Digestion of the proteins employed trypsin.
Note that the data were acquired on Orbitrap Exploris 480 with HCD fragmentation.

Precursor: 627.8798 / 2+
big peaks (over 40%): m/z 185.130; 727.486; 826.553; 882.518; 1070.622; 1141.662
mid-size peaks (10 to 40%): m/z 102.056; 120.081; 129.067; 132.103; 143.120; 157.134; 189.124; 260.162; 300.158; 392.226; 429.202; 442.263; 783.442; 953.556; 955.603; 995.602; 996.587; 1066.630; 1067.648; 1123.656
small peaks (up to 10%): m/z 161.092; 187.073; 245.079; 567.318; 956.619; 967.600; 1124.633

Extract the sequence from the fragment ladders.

Precursor record: m/z 627.8798 | charge 2+ | neutral mass 1253.745 Da.

y ions, from the C-terminus, starting at water plus a proton (19.018):
y1 132.103: +113.085 = L/I
y2 189.124: +57.021 = G
y3 260.162: +71.038 = A
y? 727.486: +467.324 = a gap, left open
y? 826.553: +99.067 = V
y? 955.603: +129.050 = E
y? 1070.622: +115.019 = D
y? 1141.662: +71.040 = A
End of the y ladder to MH+: 113.09 = L/I

Stepping through the b ions from the N-terminus, beginning from a proton (1.007):
b2 185.130: +184.123 = a mass that would fit A + L/I
b3 300.158: +115.028 = D
b4 429.202: +129.044 = E
b? 783.442: +354.240 = a gap, left open
b? 882.518: +99.076 = V
b? 995.602: +113.084 = L/I
b? 1066.630: +71.028 = A
b? 1123.656: +57.026 = G
From the last b ion to the whole peptide (MH+ - H2O): 113.09 = L/I

Joining the ladders at b 783.442 and y 727.486: 255.17 = a mass that would fit R + V

So far the sequence reads LADEV[255.17 Da]VLAGL, with masses in place of the unread parts. Leu and Ile weigh the same, so both are written L.

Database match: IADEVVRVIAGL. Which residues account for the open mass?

- VR: calculated 255.170, observed 255.17
Whole peptide: calculated 1253.734 Da, measured 1253.745.

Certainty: very strong, 99%
Explained peaks:
102.06: imm E
129.07: internal AG
132.10: y(1)
157.13: a(2)
185.13: b(2)
187.07: internal AD
189.12: y(2)
245.08: internal DE
260.16: y(3)
300.16: b(3)
392.23: b(7) 2+
429.20: b(4)
727.49: y(7)
783.44: b(7)
826.55: y(8)
882.52: b(8)
955.60: y(9)
967.60: a(9)
995.60: b(9)
1066.63: b(10)
1070.62: y(10)
1123.66: b(11)
1124.63: y(11)-NH3
1141.66: y(11)